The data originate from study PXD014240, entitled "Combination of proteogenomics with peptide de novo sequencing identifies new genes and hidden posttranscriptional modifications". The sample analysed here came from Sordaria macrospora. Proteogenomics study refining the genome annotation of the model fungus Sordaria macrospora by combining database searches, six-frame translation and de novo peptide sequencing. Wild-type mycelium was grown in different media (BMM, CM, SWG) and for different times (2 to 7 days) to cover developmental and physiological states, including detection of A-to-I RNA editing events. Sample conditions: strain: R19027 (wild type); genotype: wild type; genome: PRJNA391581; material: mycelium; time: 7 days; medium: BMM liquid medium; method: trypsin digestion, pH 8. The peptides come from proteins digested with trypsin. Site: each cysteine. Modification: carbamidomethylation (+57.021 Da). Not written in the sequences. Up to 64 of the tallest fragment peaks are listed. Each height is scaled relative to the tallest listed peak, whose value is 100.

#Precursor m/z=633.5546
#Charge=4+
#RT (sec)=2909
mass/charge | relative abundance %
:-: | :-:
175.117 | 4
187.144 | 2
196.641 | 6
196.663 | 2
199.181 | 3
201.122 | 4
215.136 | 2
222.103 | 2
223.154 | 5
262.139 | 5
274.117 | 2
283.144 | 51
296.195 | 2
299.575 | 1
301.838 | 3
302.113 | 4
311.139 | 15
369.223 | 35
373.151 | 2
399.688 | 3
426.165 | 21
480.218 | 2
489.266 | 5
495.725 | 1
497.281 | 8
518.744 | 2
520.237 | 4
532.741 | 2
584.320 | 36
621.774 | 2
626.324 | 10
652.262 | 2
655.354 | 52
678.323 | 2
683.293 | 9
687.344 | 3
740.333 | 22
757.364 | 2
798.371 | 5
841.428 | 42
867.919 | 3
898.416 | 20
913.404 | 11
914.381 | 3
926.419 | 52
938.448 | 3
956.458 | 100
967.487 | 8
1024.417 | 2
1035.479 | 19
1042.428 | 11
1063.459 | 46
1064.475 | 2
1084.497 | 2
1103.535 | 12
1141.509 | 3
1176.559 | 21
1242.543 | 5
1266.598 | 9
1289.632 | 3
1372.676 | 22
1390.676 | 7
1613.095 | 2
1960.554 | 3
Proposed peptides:
1) RYEAYGWHILTVEDGDHNLDK, 99%
Intensity explained: 38%; Protein match: Transketolase (SMACR_04018, A0A8S8ZPE7); Stretches of unproven order: R1-G6, G15-D16, N18-L19, D20-K21
Peak labels: 262.139 (y(2)); 399.688 (y(7)²⁺); 480.218 (internal-DHNL); 489.266 (y(4)); 621.774 (y(11)²⁺); 626.324 (y(5)); 678.323 (y(12)²⁺); 687.344 (b(11)-NH3²⁺); 740.333 (b(6)); 757.364 (b(19)³⁺); 798.371 (y(7)); 898.416 (a(7)); 913.404 (y(8)); 926.419 (b(7)); 1024.417 (y(9)-H2O); 1035.479 (a(8)); 1042.428 (y(9)); 1063.459 (b(8)); 1141.509 (y(10)); 1176.559 (b(9)); 1242.543 (y(11)); 1289.632 (b(10)); 1372.676 (b(11)-H2O); 1390.676 (b(11))